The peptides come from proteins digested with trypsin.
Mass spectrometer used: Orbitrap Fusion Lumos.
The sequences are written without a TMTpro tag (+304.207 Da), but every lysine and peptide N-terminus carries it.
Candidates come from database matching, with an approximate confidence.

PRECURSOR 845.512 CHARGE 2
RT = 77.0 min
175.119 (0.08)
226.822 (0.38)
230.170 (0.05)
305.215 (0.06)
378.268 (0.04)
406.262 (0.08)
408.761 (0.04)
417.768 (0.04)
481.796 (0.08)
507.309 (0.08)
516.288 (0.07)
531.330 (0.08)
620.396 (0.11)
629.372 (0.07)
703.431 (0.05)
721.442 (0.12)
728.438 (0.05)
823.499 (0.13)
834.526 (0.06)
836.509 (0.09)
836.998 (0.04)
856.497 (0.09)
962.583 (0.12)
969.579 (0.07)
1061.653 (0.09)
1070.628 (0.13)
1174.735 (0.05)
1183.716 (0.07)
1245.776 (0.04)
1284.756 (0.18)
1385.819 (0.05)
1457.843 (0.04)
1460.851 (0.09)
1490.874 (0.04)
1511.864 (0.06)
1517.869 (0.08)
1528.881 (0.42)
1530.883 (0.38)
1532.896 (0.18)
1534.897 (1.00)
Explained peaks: y1 +R = 175.12, y5 = 516.29, y6 +I = 629.37, y7 +V = 728.44, y8 +Q = 856.50, y9 +L = 969.58, y10 +T = 1070.63, y11 +L = 1183.72, y12 +T = 1284.76, b1 +T = 406.26, b2 +T = 507.31, b3 +L = 620.40, b4 +T = 721.44, b5 +L = 834.53, b6 +Q = 962.58, b7 +V = 1061.65, b8 +I = 1174.74, b9 +A = 1245.78, b4-18 = 703.43, a1 = 378.27, precursor-18(2+) = 836.51, precursor-17(2+) = 837.00, cleaved tag = 305.22
Putative peptide: TTLTLQVIAAAQR
Estimated confidence: 99%
Close rivals: none close
Cleavages seen: 10 of 12 | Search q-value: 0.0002 | Precursor neutral mass: 1689.009 Da | Order not fixed by the main ion series: A10-Q12